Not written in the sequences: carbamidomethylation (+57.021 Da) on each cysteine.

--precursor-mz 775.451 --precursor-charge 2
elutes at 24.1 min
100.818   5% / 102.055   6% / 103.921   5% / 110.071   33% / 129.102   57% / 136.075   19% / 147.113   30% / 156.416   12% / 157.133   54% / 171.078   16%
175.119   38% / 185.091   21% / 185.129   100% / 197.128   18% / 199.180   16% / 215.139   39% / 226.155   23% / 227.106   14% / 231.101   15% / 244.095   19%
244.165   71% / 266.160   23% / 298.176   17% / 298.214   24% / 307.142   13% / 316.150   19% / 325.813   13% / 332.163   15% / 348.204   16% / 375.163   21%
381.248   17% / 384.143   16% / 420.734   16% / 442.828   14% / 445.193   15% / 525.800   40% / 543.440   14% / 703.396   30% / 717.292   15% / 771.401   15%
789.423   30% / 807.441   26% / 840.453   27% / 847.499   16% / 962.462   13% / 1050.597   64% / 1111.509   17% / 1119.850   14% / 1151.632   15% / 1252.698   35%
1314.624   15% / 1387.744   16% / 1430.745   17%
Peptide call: ALITTPLHKETTPK, almost certain
Modified residues: none | Bonds covered: 8 of 13 | Precursor neutral mass: 1548.887 Da | Order not fixed by the main ion series: A1-L2, P6-L7, K9-T12
Ions assigned:
b2	185.13
y2	244.17
y9	1050.60
y1-18	129.10
a2	157.13
y9^2+	525.80
internal-IT	215.14
y11	1252.70
imm H	110.07
y1	147.11
y6	703.40
y7	840.45
b3	298.21
internal-HK	266.16
y2-18	226.16
internal-IT-18	197.13
b4-18	381.25
y7^2+	420.73
internal-PLH	348.20
b8	847.50
y10	1151.63
imm E	102.06

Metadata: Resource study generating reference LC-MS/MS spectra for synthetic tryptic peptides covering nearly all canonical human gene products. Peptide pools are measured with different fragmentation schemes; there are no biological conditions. Recorded for this sample: run type: standard. Fragment ions were generated by HCD. These are synthetic peptides, not a digest.